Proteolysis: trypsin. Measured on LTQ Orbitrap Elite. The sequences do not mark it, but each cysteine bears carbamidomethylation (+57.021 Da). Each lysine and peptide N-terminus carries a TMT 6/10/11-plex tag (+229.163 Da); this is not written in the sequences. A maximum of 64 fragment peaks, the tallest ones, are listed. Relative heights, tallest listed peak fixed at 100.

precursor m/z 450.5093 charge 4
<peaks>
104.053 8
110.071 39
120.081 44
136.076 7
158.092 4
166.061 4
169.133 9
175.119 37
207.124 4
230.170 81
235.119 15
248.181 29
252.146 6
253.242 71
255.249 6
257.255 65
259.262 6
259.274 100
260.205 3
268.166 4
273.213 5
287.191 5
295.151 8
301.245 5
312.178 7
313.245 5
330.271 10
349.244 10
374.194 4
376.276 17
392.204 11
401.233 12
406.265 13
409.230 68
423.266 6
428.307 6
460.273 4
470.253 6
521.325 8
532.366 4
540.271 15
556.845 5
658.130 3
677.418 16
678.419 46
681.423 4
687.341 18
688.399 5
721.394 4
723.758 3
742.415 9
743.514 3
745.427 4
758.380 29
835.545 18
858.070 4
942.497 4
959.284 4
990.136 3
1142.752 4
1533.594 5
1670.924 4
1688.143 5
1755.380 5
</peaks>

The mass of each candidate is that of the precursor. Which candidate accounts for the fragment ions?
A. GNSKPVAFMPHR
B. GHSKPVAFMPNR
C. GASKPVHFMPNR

A: GNSKPVAFMPHR.

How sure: 99%
Fragment assignments:
230.170  tag ion
409.230  y3
120.081  imm F
110.071  imm H
175.119  y1
758.380  y6
687.341  y5
540.271  y4
401.233  b2
392.204  y3-NH3
521.325  b6^2
104.053  imm M
295.151  y2-NH3
312.178  y2
423.266  b4^2
470.253  b3-H2O
287.191  b1
556.845  b7^2
158.092  y1-NH3
460.273  a3
268.166  PVA internal